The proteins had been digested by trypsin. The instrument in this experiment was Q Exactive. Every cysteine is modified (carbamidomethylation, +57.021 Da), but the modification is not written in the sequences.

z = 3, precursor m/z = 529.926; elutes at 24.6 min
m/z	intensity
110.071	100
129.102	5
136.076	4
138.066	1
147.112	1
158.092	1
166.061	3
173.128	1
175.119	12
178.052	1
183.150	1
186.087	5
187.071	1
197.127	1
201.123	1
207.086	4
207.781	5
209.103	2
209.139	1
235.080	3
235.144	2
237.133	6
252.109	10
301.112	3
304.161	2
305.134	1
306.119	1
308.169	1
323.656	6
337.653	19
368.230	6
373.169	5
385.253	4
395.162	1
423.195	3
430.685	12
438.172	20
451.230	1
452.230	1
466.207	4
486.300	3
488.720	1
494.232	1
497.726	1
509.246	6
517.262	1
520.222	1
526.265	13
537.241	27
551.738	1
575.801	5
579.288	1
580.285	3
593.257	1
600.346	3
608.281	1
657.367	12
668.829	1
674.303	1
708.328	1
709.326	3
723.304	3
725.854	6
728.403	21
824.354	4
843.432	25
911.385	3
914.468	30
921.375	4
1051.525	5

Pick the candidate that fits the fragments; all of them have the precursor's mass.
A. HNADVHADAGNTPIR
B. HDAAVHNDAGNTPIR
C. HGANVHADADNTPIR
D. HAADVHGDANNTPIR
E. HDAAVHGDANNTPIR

Best fit: A
In terms of matched b and y ions, the counts are 22 for A, 14 for B, 7 for C, 9 for D and 8 for E.

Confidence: 0.99
Ion assignments:
| m/z | ion |
|---|---|
| 110.071 | imm(H) |
| 158.092 | y1-NH3+ |
| 175.119 | y1+ |
| 186.087 | int. NA |
| 187.071 | int. AD |
| 209.103 | int. HA |
| 209.139 | int. VH-CO |
| 235.080 | b2-NH3+ |
| 235.144 | y4-NH3++ |
| 237.133 | int. VH |
| 252.109 | b2+ |
| 301.112 | int. NAD |
| 305.134 | b3-H2O+ |
| 306.119 | b3-NH3+ |
| 308.169 | int. VHA |
| 337.653 | b6++ |
| 368.230 | y3-NH3+ |
| 373.169 | b7++ |
| 385.253 | y3+ |
| 423.195 | int. ADVH |
| 430.685 | b8++ |
| 438.172 | b4+ |
| 466.207 | b9++ |
| 486.300 | y4+ |
| 509.246 | a5+ |
| 517.262 | y10-H2O++ |
| 526.265 | y10++ |
| 537.241 | b5+ |
| 551.738 | b11++ |
| 575.801 | y11++ |
| 593.257 | b12-H2O++ |
| 600.346 | y5+ |
| 657.367 | y6+ |
| 668.829 | y13++ |
| 674.303 | b6+ |
| 725.854 | y14++ |
| 728.403 | y7+ |
| 843.432 | y8+ |
| 914.468 | y9+ |
| 1051.525 | y10+ |